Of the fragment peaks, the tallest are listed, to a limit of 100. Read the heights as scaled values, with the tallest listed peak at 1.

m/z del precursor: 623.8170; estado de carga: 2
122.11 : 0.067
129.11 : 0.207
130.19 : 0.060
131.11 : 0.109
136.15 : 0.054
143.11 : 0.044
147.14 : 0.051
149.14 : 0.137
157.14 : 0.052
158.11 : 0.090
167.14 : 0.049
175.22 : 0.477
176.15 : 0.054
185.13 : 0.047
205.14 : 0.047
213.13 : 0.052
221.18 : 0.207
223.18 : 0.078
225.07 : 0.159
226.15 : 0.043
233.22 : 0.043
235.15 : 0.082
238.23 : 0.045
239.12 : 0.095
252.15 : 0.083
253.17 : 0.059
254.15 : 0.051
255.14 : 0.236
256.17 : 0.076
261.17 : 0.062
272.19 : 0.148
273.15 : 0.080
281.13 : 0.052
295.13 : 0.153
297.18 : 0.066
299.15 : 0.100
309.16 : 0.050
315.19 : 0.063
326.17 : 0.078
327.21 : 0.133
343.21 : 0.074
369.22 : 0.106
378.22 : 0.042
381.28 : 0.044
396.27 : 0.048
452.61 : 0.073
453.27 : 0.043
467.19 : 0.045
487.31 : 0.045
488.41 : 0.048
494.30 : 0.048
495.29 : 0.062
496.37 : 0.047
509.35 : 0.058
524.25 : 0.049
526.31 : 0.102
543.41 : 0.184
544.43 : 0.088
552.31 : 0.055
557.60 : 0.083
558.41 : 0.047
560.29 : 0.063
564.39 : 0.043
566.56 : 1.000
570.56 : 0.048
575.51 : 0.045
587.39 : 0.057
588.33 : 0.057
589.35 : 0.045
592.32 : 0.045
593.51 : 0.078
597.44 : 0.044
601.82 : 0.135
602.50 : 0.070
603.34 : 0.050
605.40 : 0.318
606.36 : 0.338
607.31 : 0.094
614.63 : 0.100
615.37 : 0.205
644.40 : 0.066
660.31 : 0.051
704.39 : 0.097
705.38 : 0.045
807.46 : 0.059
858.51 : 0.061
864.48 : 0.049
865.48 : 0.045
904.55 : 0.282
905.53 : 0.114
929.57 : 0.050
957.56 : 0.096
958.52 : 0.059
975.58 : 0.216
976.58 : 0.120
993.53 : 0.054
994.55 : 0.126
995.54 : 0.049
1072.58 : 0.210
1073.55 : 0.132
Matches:
  DRAPYTPGVDR (prob. 99%)
Monoisotopic mass: 1245.6102 Da; Mass error: +7.4 ppm; Backbone bonds with an ion: 9 of 10; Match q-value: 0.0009; Protein: Uncharacterized protein (Tb08.11J15.490, Q57YM4); Location: 134-144; Protein's organism: Trypanosoma brucei; Measured neutral mass: 1245.619 Da
Explained peaks: 175.22 = y1, 543.41 = y5, 644.40 = y6, 807.46 = y7, 904.55 = y8, 975.58 = y9, 566.56 = y10²⁺, 272.19 = b2, 343.21 = b3, 704.39 = b6, 858.51 = b8, 957.56 = b9, 1072.58 = b10, 157.14 = y1-H2O, 158.11 = y1-NH3, 526.31 = y5-NH3, 255.14 = b2-NH3, 326.17 = b3-NH3, 315.19 = a3, 929.57 = a9, 136.15 = imm(Y), 544.43 = y5 M+1, 705.38 = b6 M+1, 905.53 = y8 M+1, 976.58 = y9 M+1, 1073.55 = b10 M+1

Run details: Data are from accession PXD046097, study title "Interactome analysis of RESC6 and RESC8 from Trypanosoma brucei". The sample is from Trypanosoma brucei. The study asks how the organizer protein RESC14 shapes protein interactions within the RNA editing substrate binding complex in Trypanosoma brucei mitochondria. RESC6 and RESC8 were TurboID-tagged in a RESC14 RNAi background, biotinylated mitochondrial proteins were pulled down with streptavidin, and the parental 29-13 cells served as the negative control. Sample conditions: strain: procyclic form 29-13; material: mitochondrial extract; extract: streptavidin pulldown of biotinylated proteins; genotype: RESC8-TurboID, RESC14 RNAi. Proteolysis was carried out with trypsin. MS instrument: Orbitrap Fusion Lumos | fragmentation: HCD. Expect fragment mass errors of up to 0.5 m/z.